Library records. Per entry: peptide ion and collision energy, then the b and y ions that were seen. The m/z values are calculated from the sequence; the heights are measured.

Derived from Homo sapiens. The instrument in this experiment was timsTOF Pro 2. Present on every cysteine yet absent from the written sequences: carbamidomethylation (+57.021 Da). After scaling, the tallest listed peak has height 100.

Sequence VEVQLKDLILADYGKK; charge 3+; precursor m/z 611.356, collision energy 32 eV
229.1183 25 b2
275.2078 49 y2
332.2292 13 y3
341.1819 68 y6++
397.7240 46 y7++
406.7292 35 b7++
454.2660 57 y8++
456.2453 20 b4
495.2926 90 y4
519.8134 79 b9++
569.3293 54 b5
610.3195 26 y5
632.3690 47 y11++
669.3874 38 b12++
681.3566 71 y6
688.9110 48 y12++
697.4243 47 b6
752.9403 99 y13++
794.4407 87 y7
802.4745 100 y14++
812.4512 75 b7
866.9958 80 y15++
907.5247 31 y8
925.5353 94 b8
1020.6088 22 y9
1038.6194 42 b9
1135.6357 29 y10
1151.7035 10 b10
1263.7307 21 y11
1376.8148 36 y12
1504.8734 27 y13

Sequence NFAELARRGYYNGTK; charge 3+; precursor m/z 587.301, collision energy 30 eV
262.1186 40 b2
333.1557 43 b3
479.7645 27 b8++
508.2752 14 b9++
582.2882 53 y5
649.8518 55 y11++
714.3731 58 y12++
728.3600 69 b12++
749.8917 70 y13++
756.8707 44 b13++
807.3946 100 b14++
823.4259 43 y14++
1015.5432 8 b9

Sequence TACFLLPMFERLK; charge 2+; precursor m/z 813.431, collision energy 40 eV
333.1227 44 b3
480.1911 42 b4
593.2752 56 b5
692.4090 55 y5
706.3593 32 b6
823.4495 28 y6
920.5023 100 y7
934.4525 25 b8
1033.5863 71 y8
1146.6704 35 y9
1293.7388 46 y10
1366.6647 43 b11
1453.7694 39 y11

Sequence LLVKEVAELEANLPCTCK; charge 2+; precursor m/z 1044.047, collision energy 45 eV
408.1911 73 y3
454.3388 100 b4
665.2745 20 y5
682.4498 89 b6
753.4869 59 b7
778.3586 45 y6
892.4016 73 y7
963.4387 65 y8
995.6136 50 b9
1422.8203 71 b13

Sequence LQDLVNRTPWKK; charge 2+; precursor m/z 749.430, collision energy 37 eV
357.1768 100 b3
470.2609 37 b4
558.3398 27 y4
683.3723 100 b6
929.5316 24 y7
940.5211 63 b8
1028.6000 27 y8
1223.6531 9 b10
1351.7480 35 b11

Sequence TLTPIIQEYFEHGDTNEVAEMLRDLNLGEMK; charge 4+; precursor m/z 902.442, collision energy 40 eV
316.1867 90 b3
526.3235 36 b5
639.4076 74 b6
804.4284 38 y7
809.9182 78 y14++
1039.4983 46 y18++
1068.0090 100 y19++
1136.5385 67 y20++
1188.6405 75 y10
1201.0598 50 y21++
1266.6018 44 b22++
1274.5940 60 y22++
1344.6523 66 b23++
1484.6763 56 y25++

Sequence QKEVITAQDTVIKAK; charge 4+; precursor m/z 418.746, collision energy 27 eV
218.1499 6 y2
346.2449 64 y3
386.2034 54 b3
459.3289 47 y4
485.2718 42 b4
537.8113 98 y10++
558.3973 57 y5
607.3248 49 b11++
659.4451 14 y6
774.4720 100 y7
902.5306 41 y8
973.5677 22 y9

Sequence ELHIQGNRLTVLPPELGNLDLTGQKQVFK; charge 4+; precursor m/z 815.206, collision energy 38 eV
294.1812 66 y2
417.7452 91 y7++
493.2769 51 b4
524.8111 64 y9++
531.2961 67 b9++
581.8200 80 b10++
582.3246 99 y10++
621.3355 81 b5
631.3542 68 b11++
687.8962 71 b12++
695.8881 26 y12++
736.4226 81 b13++
777.4617 34 y6
834.4832 36 y7
849.4703 71 b15++
893.9885 81 y16++
906.0123 76 b16++
934.5231 51 b17++
935.5309 47 y8
942.5149 100 y17++
1105.6000 65 b20++
1162.1421 56 b21++
1162.6327 29 b10
1163.6418 40 y10
1233.7075 54 y22++
1374.7852 41 b12
1390.7689 36 y12

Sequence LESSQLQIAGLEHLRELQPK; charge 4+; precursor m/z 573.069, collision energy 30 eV
545.2566 66 b5
575.3224 67 y9++
660.3751 100 y11++
695.8937 13 y12++
752.4357 82 y13++
786.3992 66 b7
816.4650 73 y14++
873.0071 72 y15++
902.9813 6 b16++
959.5233 24 b17++
1149.6375 59 y9

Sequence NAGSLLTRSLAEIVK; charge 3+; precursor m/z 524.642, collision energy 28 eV
443.2249 56 b5
488.3079 36 y4
507.2906 53 b10++
508.8086 46 y9++
556.3090 22 b6
559.3450 21 y5
565.3506 100 y10++
621.8926 31 y11++
665.4086 44 y12++
693.9194 78 y13++
729.4379 39 y14++
759.4611 19 y7
900.4897 35 b9
1016.6099 17 y9
1084.6110 35 b11